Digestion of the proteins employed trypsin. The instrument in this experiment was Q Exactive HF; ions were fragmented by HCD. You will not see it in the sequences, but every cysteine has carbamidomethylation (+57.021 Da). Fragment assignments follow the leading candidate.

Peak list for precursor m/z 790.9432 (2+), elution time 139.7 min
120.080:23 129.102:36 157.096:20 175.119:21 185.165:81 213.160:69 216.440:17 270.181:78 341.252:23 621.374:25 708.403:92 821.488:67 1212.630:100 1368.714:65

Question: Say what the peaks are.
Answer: [(175.119, "y1"), (621.374, "y5"), (708.403, "y6"), (821.488, "y7"), (1212.630, "y10"), (1368.714, "y12"), (213.160, "b2"), (270.181, "b3"), (185.165, "a2"), (129.102, "internal VG-CO"), (157.096, "internal VG"), (120.080, "immonium F")]

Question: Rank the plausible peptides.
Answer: LVGVNNYLSSLVFR
Reliability: confident, 99%

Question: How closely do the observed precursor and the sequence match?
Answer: -0.2 ppm, based on a calculated m/z of 790.9434.